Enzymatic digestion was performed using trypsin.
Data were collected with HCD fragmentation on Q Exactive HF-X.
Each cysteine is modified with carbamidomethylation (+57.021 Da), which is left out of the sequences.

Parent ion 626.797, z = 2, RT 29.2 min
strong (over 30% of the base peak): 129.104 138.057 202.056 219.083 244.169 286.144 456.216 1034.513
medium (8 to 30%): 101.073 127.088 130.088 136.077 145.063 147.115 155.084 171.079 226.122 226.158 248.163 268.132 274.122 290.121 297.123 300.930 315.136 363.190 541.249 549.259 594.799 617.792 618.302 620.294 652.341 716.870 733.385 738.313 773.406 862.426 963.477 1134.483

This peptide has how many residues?
Number of residues: 12.

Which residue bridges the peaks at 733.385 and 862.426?
The spacing of 129.041 matches glutamate (E), whose residue mass is 129.043.

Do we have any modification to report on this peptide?
Yes: oxidation on M2.

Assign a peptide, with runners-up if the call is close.
AM(+15.99)ATELAGEDTK
Assignment confidence: confident, 99%
Other candidates: none in contention

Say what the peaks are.
147.115 (y1+ +K) | 248.163 (y2+ +T) | 363.190 (y3+ +D) | 549.259 (y5+ +GE) | 620.294 (y6+ +A) | 733.385 (y7+ +L) | 862.426 (y8+ +E) | 963.477 (y9+ +T) | 1034.513 (y10+ +A) | 219.083 (b2+ +AM(+15.99)) | 290.121 (b3+ +A) | 129.104 (y1-H2O+) | 130.088 (y1-NH3+) | 155.084 (b2-CH4SO+) | 226.122 (b3-CH4SO+) | 456.216 (b5-CH4SO+) | 594.799 (p-CH4SO++) | 617.792 (p-H2O++)

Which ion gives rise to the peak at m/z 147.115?
It is y1+ at m/z 147.115: the last residue (K), charge 1+.

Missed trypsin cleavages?
Count: 0.

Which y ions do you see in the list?
y1, y2, y3, y5, y6, y7, y8, y9 and y10.

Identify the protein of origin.
Protein GrpE (grpE, A0A1D2LDY7, Brochothrix thermosphacta), residues 101 to 112.